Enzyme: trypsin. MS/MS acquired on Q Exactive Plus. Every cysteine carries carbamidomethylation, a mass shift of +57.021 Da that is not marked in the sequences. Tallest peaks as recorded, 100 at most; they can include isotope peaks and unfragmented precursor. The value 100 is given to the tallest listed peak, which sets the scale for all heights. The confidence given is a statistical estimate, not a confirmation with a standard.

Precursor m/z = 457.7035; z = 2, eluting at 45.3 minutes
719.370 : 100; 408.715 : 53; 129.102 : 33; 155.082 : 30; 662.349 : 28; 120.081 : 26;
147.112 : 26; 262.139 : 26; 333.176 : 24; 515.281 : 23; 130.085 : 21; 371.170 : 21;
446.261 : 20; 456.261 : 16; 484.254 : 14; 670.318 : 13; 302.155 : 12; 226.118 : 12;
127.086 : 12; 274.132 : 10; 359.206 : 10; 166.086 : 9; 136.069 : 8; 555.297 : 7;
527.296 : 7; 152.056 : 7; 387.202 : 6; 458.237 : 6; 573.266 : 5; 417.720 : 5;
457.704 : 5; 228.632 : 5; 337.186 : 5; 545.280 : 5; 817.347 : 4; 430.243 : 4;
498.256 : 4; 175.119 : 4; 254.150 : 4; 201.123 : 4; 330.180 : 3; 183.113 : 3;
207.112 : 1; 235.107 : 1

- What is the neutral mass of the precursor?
  913.392 Da, found by subtracting 1.00728 from the m/z and multiplying the difference by 2.

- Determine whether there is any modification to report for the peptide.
  Reportable modification: yes; phosphorylation on S4.

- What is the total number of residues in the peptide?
  Length: 8 residues.

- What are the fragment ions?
    147.11 y1
  262.14 y2
  333.18 y3
  446.26 y4
  817.35 y7
  155.08 b2
  129.10 y1-H2O
  130.09 y1-NH3
  515.28 y5-H3PO4
  662.35 y6-H3PO4
  719.37 y7-H3PO4
  371.17 b4-H3PO4
  484.25 b5-H3PO4
  555.30 b6-H3PO4
  670.32 b7-H3PO4
  127.09 a2
  408.72 prec-H3PO4^2+
  457.70 prec^2+
  120.08 Imm-F

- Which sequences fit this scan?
  PGFS(ph)IADK
Estimated confidence: near certain, 99%
Other possibilities: nothing close